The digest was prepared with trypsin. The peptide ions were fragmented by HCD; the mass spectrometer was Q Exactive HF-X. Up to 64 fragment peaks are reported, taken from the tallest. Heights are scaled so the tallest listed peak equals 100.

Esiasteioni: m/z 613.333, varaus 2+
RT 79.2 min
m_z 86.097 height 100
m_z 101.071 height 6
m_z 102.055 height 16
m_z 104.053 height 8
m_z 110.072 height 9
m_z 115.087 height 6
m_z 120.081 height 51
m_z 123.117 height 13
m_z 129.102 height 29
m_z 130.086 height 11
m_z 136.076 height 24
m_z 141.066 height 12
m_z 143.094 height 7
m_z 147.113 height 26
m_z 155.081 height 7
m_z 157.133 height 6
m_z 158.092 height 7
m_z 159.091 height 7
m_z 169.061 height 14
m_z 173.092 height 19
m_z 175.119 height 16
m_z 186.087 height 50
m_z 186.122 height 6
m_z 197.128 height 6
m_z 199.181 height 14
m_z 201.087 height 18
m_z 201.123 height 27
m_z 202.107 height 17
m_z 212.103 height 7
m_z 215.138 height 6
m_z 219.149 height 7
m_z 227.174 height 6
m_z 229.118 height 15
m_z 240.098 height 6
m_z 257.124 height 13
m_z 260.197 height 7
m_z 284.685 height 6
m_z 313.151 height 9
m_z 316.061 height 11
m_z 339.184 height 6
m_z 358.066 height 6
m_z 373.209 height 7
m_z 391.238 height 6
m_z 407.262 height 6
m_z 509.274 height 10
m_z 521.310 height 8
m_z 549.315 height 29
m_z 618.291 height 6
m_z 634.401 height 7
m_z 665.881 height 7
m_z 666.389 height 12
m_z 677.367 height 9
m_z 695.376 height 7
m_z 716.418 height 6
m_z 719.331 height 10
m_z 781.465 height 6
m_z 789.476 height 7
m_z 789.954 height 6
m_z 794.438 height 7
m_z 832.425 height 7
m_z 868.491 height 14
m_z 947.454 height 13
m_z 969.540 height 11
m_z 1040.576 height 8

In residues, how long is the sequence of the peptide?
Length: 11 residues.

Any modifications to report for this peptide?
None to report.

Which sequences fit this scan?
ANATSFLNFLK
Confidence in the match: 99%
Close rivals: none in contention

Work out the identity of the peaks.
147.113 = y(1), 260.197 = y(2), 407.262 = y(3), 521.310 = y(4), 781.465 = y(6), 868.491 = y(7), 969.540 = y(8), 1040.576 = y(9), 186.087 = b(2), 257.124 = b(3), 129.102 = y(1)-H2O, 130.086 = y(1)-NH3, 169.061 = b(2)-NH3, 240.098 = b(3)-NH3, 158.092 = a(2), 155.081 = int. AT-H2O, 173.092 = int. AT, 86.097 = imm L/I, 120.081 = imm F